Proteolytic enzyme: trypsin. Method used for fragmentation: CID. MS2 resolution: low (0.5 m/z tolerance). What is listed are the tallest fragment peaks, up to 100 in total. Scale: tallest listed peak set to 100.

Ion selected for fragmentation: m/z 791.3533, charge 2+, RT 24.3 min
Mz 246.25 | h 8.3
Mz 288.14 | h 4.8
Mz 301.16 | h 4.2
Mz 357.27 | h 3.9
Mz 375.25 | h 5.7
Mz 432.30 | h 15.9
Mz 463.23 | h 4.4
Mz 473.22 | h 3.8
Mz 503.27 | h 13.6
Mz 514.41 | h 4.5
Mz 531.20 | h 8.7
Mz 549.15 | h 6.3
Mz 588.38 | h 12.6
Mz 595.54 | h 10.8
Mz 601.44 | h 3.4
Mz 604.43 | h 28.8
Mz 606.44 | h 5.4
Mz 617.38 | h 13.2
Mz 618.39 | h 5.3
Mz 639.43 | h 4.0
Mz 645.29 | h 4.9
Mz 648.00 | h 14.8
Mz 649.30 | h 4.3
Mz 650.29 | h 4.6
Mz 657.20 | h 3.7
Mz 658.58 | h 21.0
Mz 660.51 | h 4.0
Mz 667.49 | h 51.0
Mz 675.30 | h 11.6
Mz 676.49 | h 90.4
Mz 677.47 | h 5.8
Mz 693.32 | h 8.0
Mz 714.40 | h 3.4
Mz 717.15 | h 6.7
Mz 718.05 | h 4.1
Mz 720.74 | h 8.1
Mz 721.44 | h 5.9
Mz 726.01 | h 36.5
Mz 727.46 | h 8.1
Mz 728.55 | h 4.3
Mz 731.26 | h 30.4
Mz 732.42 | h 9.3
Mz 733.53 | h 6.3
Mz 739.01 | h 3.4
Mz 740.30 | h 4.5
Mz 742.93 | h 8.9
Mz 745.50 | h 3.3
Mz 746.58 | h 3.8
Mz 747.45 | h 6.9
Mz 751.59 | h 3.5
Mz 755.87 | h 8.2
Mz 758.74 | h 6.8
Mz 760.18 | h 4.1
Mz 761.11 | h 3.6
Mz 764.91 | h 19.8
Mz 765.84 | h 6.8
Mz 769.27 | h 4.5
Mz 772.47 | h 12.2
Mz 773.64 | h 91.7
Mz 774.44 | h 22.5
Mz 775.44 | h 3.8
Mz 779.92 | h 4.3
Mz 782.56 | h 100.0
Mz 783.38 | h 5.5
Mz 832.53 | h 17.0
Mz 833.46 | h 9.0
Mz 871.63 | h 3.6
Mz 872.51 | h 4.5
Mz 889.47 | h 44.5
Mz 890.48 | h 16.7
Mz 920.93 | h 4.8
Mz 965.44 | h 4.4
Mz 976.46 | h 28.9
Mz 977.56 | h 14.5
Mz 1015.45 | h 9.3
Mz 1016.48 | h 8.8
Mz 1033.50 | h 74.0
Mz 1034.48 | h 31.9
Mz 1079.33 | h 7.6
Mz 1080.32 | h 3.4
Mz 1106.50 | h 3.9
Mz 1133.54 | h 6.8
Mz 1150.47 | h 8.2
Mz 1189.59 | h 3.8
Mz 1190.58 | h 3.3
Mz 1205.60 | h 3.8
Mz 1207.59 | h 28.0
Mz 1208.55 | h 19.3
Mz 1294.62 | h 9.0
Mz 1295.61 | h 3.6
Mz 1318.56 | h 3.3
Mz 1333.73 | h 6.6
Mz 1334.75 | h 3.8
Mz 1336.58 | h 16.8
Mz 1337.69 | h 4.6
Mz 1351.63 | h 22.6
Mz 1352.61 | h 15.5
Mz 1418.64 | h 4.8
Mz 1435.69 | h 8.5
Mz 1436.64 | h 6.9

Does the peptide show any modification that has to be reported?
Yes, modified as follows: propionamide on C5.

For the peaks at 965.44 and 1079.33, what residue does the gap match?
The residue mass of asparagine (N) is 114.04, which matches the gap of 113.89.

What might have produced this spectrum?
MVGSC[+71.0371]GSGTNNAGEVK
Reliability: 90%
Also possible: none found

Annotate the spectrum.
246.25 y2; 432.30 y4; 503.27 y5; 617.38 y6; 731.26 y7; 832.53 y8; 889.47 y9; 976.46 y10; 1033.50 y11; 1207.59 y12; 604.43 y12 2+; 1294.62 y13; 648.00 y13 2+; 1351.63 y14; 676.49 y14 2+; 726.01 y15 2+; 288.14 b3; 549.15 b5; 693.32 b7; 965.44 b10; 1079.33 b11; 1150.47 b12; 1336.58 b14; 1435.69 b15; 714.40 y7-NH3; 872.51 y9-NH3; 1015.45 y11-H2O; 667.49 y14-H2O 2+; 531.20 b5-H2O; 588.38 b6-H2O; 675.30 b7-H2O; 1133.54 b12-NH3; 1318.56 b14-H2O; 1418.64 b15-NH3; 782.56 p-H2O 2+; 618.39 y6 isotope; 732.42 y7 isotope; 833.46 y8 isotope; 890.48 y9 isotope; 977.56 y10 isotope; 1034.48 y11 isotope; 1080.32 b11 isotope; 1208.55 y12 isotope; 1295.61 y13 isotope; 1337.69 b14 isotope; 1352.61 y14 isotope; 1436.64 b15 isotope

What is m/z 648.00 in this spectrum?
m/z 648.00 = y13 2+; the last 13 residues (SCGSGTNNAGEVK), charge 2+.

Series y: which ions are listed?
y2, y4, y5, y6, y7, y8, y9, y10, y11, y12, y13, y14 and y15.